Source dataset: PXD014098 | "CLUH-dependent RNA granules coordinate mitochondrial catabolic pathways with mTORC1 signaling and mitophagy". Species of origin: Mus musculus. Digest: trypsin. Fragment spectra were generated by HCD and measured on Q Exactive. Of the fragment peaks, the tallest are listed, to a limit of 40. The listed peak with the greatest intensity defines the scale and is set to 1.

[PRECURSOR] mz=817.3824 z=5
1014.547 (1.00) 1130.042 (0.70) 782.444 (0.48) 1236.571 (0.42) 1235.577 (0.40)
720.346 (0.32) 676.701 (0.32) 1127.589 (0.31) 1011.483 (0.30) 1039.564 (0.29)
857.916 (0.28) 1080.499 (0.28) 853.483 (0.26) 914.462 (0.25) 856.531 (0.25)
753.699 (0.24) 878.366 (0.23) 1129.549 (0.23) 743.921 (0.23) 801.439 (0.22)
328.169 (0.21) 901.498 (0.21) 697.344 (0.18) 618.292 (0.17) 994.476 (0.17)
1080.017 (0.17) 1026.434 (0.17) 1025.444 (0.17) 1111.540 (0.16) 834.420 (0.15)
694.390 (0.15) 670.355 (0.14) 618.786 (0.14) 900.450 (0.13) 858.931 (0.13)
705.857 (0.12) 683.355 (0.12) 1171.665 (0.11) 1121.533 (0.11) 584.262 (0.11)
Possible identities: {"TRAFITHSGSHGIYEGIC[Carbamidomethyl]N[Deamidated]GVPMVMMPLFGDQMDNAK": 0.70, "TRAFITHSGSHGIYEGIC[Carbamidomethyl]NGVPMVMMPLFGDQMDNAK with an M+1 precursor": 0.10}
Annotated peaks, assuming the first:
int. VPM 328.169
y11++ 618.292
b13++ 683.355
b21+++ 753.699
b16++ 857.916
y8+ 878.366
b17++ 914.462
b18++ 994.476
y9+ 1025.444
b20++ 1080.499
b21-NH3++ 1121.533
b21++ 1130.042
y11+ 1235.577
y11+ 13C 1236.571